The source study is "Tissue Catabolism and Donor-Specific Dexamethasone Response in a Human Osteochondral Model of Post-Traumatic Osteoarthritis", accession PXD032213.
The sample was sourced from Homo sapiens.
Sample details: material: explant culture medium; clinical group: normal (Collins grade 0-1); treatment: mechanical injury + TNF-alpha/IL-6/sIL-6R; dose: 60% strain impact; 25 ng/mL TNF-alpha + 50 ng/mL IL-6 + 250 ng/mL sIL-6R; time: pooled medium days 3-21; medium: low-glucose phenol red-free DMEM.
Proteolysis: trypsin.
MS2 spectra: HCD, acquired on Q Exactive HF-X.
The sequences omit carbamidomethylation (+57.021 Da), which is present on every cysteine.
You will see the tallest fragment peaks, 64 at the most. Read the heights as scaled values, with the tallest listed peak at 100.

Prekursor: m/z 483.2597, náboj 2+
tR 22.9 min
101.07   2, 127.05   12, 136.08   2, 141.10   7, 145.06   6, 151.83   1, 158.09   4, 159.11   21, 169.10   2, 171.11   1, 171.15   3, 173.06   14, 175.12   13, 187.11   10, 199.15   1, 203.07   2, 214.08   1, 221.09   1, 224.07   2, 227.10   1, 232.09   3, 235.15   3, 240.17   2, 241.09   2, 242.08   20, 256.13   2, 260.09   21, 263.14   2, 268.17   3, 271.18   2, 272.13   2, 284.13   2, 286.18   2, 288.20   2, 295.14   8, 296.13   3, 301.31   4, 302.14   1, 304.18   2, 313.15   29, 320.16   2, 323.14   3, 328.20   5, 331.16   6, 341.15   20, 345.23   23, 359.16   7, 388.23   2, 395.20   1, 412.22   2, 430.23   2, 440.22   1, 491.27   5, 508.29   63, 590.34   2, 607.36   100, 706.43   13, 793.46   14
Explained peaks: y1 at 175.12, y2 at 288.20, y3 at 345.23, y4 at 508.29, y5 at 607.36, y5++ at 304.18, y6 at 706.43, y7 at 793.46, b2 at 173.06, b3 at 260.09, b4 at 359.16, y1-NH3 at 158.09, y2-NH3 at 271.18, y3-NH3 at 328.20, y4-NH3 at 491.27, y5-NH3 at 590.34, y7-H2O++ at 388.23, b3-H2O at 242.08, b4-H2O at 341.15, b5-H2O at 440.22, a2 at 145.06, a3 at 232.09, a4 at 331.16, int(SV-CO) at 159.11, int(SV-H2O) at 169.10, int(GL) at 171.11, int(VV-CO) at 171.15, int(SV) at 187.11, int(VV) at 199.15, int(DS) at 203.07, int(YG) at 221.09, int(VY-CO) at 235.15, int(VY) at 263.14, int(SVV-H2O) at 268.17, int(DSV-H2O) at 284.13, int(SVV) at 286.18, int(DSV) at 302.14, int(VYG) at 320.16, imm. Y at 136.08
Proposed peptide: GDSVVYGLR
Estimated probability: 99%
Chemical formula: C42H68N12O14
Matched intensity: 82%
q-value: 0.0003
From protein: Osteopontin (SPP1, P10451)